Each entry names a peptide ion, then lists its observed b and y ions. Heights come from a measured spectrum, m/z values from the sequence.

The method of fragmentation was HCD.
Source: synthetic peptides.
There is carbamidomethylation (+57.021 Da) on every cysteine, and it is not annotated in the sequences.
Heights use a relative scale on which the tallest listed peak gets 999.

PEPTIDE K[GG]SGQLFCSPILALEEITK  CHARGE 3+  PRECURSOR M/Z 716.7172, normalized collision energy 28
147.113 50 y1
248.160 100 y2
314.674 30 b5++
330.177 40 b2
361.245 60 y3
366.711 20 y6++
387.199 20 b3
388.208 140 b6++
402.229 10 y7++
458.771 60 y8++
468.224 70 b7++
490.287 120 y4
511.740 90 b8++
515.257 160 b4
560.266 140 b9++
563.840 789 y10++
607.356 140 y11++
616.808 120 b10++
619.330 310 y5
628.341 559 b5
673.350 80 b11++
687.371 50 y12++
708.869 60 b12++
732.414 549 y6
760.905 20 y13++
765.411 10 b13++
775.410 470 b6
803.451 999 y7
894.453 10 b15++
916.535 939 y8
935.440 200 b7
1022.472 450 b8
1029.619 210 y9
1119.525 10 b9
1126.672 759 y10
1213.704 280 y11
1232.609 130 b10
1345.693 20 b11
1373.734 100 y12
1416.730 10 b12

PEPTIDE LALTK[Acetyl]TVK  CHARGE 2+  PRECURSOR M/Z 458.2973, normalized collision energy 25
147.113 40 y1
185.128 490 b2
246.181 20 y2
298.213 40 b3
347.229 30 y3
366.237 260 y6++
399.260 10 b4
401.755 10 y7++
517.334 100 y4
618.382 380 y5
731.466 999 y6
802.503 460 y7

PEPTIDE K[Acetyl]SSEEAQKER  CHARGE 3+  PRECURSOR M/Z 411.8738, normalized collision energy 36
175.119 659 y1
258.145 110 b2
304.162 290 y2
380.701 140 y6++
432.257 629 y3
488.738 140 y8++
532.254 180 y9++
560.315 549 y4
631.352 999 y5
760.395 639 y6
889.437 380 y7

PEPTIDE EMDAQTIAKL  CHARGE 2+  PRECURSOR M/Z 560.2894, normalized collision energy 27
132.102 250 y1
260.197 535 y2
261.090 143 b2
331.234 606 y3
337.216 36 y6++
376.117 36 b3
444.318 250 y4
447.154 36 b4
545.366 642 y5
575.213 71 b5
673.424 357 y6
744.461 321 y7
859.488 999 y8
988.477 71 b9
990.529 71 y9

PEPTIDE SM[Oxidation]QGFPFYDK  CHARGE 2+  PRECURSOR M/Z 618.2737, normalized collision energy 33
147.113 160 y1
235.075 450 b2
262.140 310 y2
335.166 40 y5++
363.133 70 b3
420.155 90 b4
425.203 390 y3
567.223 30 b5
572.271 120 y4
574.758 20 y9++
669.324 999 y5
816.393 140 y6
873.414 330 y7
1001.473 160 y8